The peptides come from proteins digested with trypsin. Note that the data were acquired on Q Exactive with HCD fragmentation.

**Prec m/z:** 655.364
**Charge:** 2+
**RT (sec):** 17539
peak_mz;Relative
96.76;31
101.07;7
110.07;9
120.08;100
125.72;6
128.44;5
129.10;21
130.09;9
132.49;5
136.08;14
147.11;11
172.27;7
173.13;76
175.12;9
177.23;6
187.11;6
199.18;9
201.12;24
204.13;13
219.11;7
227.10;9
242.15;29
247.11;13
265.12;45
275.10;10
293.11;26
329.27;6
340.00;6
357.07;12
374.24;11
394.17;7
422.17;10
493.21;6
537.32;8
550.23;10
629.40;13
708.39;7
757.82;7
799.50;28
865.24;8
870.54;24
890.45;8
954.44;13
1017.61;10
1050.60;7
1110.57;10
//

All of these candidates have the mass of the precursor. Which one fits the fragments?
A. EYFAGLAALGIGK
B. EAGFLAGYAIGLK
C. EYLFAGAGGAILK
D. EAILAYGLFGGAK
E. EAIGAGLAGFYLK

Option A: EYFAGLAALGIGK.

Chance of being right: 99%
Fragment annotation:
imm(F): 120.08
a(2): 265.12
AGL internal: 242.15
y(9): 799.50
b(2): 293.11
y(10): 870.54
y(1)-H2O: 129.10
imm(Y): 136.08
y(2): 204.13
y(7): 629.40
y(4): 374.24
y(1): 147.11
b(5)-H2O: 550.23
y(11): 1017.61
b(2)-H2O: 275.10
b(3)-H2O: 422.17
y(1)-NH3: 130.09
FA internal: 219.11
y(2)-NH3: 187.11